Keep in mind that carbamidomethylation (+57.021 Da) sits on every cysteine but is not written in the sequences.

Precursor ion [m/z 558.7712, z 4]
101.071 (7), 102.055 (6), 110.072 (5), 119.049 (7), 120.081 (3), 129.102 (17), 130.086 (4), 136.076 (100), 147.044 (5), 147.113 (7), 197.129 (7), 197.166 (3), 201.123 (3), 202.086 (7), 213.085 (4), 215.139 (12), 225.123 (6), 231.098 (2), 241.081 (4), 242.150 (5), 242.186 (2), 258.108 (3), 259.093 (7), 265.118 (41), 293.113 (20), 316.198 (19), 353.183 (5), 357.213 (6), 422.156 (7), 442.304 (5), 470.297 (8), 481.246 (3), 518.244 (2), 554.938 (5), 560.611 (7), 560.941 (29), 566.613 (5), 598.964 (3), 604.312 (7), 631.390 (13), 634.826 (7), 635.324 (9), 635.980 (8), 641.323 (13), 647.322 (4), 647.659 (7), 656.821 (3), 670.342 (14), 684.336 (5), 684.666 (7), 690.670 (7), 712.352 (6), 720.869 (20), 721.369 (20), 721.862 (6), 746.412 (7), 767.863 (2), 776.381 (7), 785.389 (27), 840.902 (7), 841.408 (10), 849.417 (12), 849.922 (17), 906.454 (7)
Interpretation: YEELQQ[+0.9840]TAGRHGDDLRNTK, 95%
Share of listed intensity explained: 71%
Observed mass: 2231.056 Da
Order not shown by the fragments: Y1-E2, G9-D13, L15-T18
Fragment assignments: 101.071 -> immonium Q, 102.055 -> immonium E, 110.072 -> immonium H, 129.102 -> y1-H2O, 130.086 -> y1-NH3, 136.076 -> immonium Y, 147.113 -> y1, 213.085 -> int Q[+0.9840]T-H2O, 231.098 -> int Q[+0.9840]T, 241.081 -> int EE-H2O, 242.150 -> int LQ, 258.108 -> int QQ[+0.9840], 259.093 -> int EE, 265.118 -> a2, 293.113 -> b2, 316.198 -> y5^2, 422.156 -> b3, 566.613 -> y15^3, 604.312 -> y16^3, 631.390 -> y5, 634.826 -> y11^2, 635.324 -> y11^2 M+1, 647.322 -> y17^3, 647.659 -> y17^3 M+1, 670.342 -> y12^2, 712.352 -> y13-NH3^2, 720.869 -> y13^2, 721.369 -> y13^2 M+1, 746.412 -> y6, 776.381 -> y14-H2O^2, 785.389 -> y14^2, 840.902 -> y15-NH3^2, 841.408 -> y15-NH3^2 M+1, 849.417 -> y15^2, 849.922 -> y15^2 M+1

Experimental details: The sample was sourced from Homo sapiens. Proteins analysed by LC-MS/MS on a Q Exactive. Conditions of this sample: method: Q Exactive, LC-MS/MS. Enzymatic digestion was performed using trypsin. Ions fragmented via HCD.